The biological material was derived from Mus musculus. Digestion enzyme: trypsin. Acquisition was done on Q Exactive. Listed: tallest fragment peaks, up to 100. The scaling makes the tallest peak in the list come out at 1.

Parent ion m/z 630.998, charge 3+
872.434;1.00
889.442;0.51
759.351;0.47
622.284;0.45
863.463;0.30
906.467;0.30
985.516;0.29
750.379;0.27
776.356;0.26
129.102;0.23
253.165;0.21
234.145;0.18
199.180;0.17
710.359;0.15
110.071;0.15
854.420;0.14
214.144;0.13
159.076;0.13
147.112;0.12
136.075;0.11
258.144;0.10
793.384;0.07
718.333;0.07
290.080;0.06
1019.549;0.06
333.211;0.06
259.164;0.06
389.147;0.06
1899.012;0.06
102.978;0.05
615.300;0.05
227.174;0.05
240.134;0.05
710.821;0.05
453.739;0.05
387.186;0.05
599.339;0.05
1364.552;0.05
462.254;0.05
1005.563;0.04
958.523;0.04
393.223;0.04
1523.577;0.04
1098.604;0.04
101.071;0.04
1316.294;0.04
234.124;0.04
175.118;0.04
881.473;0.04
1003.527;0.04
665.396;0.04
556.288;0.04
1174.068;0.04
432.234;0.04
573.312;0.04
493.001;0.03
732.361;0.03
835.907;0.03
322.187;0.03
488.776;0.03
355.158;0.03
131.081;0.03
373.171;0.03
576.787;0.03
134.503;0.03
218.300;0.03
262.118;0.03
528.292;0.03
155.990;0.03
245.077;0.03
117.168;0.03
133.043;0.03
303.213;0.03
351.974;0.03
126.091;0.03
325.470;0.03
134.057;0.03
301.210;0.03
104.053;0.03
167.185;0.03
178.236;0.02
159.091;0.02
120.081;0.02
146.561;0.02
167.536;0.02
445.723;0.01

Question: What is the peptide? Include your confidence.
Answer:
1. TGVEKDEIILK[Carbamyl]C[Carbamidomethyl]EVSK [90%]

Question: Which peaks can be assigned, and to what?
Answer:
129.102  y1-H2O
131.081  a2
133.043  imm C(cam)
147.112  y1
159.076  b2
199.180  int. II-CO
227.174  int. II
234.145  y2
240.134  b3-H2O
245.077  int. DE
258.144  b3
290.080  int. C[Carbamidomethyl]E
333.211  y3
355.158  int. EKD-H2O
373.171  int. EKD
387.186  b4
389.147  int. C[Carbamidomethyl]EV
453.739  y7++
462.254  y4
622.284  y5
759.351  b7
776.356  y6-NH3
793.384  y6
854.420  b8-H2O
872.434  b8
889.442  y7-NH3
906.467  y7
985.516  b9
1019.549  y8
1098.604  b10

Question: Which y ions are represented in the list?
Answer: y1, y2, y3, y4, y5, y6, y7 and y8.

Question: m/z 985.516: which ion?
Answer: The signal at m/z 985.516 corresponds to b9, namely the first 9 residues (TGVEKDEII), charge 1+.

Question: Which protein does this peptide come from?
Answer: Titin (Ttn, A2ASS6), residues 13462 to 13477.